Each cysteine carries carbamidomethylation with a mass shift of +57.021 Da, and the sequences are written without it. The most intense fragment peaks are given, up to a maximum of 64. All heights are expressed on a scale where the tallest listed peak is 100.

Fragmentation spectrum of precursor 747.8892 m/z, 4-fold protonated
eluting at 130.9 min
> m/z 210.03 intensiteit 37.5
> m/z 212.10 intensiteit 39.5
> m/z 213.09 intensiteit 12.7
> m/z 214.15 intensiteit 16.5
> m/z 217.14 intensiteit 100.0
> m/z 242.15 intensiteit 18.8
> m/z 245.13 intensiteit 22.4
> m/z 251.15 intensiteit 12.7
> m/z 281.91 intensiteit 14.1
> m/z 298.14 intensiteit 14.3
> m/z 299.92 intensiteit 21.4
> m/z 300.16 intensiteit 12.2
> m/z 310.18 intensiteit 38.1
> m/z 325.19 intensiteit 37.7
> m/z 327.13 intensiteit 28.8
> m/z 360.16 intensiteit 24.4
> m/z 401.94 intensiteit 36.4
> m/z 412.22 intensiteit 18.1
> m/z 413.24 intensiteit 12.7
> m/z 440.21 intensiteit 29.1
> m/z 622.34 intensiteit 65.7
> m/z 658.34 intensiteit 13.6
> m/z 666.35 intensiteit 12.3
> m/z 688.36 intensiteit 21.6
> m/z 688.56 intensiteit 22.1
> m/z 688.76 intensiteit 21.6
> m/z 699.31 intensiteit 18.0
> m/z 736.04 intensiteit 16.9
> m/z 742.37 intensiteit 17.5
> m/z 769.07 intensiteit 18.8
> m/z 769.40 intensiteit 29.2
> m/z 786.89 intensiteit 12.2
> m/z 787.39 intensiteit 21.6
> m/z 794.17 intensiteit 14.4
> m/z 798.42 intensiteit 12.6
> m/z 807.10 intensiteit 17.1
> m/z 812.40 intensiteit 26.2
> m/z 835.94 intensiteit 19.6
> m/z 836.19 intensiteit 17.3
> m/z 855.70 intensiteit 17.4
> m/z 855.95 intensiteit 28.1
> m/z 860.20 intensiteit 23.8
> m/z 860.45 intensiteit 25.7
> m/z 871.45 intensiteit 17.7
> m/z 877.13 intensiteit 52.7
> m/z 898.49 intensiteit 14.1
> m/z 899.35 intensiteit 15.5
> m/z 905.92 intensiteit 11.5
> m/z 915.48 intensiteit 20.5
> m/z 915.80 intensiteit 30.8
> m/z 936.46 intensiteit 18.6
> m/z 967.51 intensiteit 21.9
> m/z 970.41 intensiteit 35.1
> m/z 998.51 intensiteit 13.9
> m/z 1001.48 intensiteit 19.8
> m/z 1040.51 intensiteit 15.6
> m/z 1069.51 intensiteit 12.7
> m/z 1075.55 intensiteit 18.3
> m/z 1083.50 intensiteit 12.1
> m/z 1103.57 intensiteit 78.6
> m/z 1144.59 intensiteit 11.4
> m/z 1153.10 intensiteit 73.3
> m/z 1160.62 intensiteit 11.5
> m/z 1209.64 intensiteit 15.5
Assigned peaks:
a2	217.14
b2	245.13
y2	310.18
internal-PNI	325.19
internal-DPN	327.13
b3	360.16
internal-DPNI	440.21
y5	666.35
y19(3+)	736.04
y20(3+)	769.07
y20(3+) 13C	769.40
y23(3+)	877.13
y15(2+)	898.49
y19(2+)	1103.57
y20-NH3(2+)	1144.59
y20(2+)	1153.10
y21(2+)	1209.64
Suggested sequence: IMDPNIVGSEHYDVARGVQKILQDYK
Assignment confidence: 90%
Precursor error: +3.4 ppm
Explained intensity: 39%
Bonds covered: 8 of 25
Protein: ATP synthase F(1) complex subunit beta, mitochondrial (ATP5F1B, P06576)
Residues: 407-432
Taxon: Homo sapiens
Order not shown by the fragments: I1-M2, P4-N5, G8-H11, Y12-I21, L22-D24, Y25-K26

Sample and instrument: Species listed for the study: Homo sapiens and Mus musculus. Enzymatic digestion was performed using trypsin. Recorded on Q Exactive.